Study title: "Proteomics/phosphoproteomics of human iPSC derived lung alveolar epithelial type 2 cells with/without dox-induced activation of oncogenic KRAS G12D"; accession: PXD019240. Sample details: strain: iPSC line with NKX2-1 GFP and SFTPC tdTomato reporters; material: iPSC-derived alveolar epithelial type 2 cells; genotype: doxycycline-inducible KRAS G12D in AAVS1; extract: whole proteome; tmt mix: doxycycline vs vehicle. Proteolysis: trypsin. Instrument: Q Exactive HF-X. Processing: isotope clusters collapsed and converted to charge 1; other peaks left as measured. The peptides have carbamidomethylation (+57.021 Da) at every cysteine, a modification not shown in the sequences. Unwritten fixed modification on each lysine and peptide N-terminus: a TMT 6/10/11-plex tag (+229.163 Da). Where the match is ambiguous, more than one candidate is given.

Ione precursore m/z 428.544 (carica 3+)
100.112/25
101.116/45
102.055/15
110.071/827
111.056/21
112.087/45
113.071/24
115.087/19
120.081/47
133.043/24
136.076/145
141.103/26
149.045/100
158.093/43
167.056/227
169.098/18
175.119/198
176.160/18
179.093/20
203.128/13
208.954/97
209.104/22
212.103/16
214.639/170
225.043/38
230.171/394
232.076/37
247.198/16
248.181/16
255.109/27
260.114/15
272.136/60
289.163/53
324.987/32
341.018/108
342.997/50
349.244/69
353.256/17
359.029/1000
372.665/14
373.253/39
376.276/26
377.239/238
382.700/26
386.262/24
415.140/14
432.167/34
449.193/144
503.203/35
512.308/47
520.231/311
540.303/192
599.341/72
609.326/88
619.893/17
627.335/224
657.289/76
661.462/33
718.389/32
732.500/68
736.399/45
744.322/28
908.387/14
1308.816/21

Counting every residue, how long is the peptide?
8 residues long.

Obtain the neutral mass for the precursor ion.
1282.610 Da; that is (m/z − 1.00728) times 3.

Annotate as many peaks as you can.
y1 175.119; y2 289.163; y3 449.193; y4 520.231; y5 657.289; y6 744.322; y6^2 372.665; b1 377.239; b2 540.303; b3 627.335; b4^2 382.700; y1-17 158.093; y2-17 272.136; y3-17 432.167; y4-17 503.203; b3-18 609.326; a1 349.244; a2 512.308; a3 599.341; internal HA 209.104; internal AC 232.076; imm. H 110.071; imm. R-17 112.087; imm. F 120.081; imm. C(cam) 133.043; imm. Y 136.076; cleaved tag 230.171

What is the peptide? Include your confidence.
FYSHACNR
P(correct): 0.99

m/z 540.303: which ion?
m/z 540.303 is labelled b2, which refers to the first 2 residues (FY), charge 1+.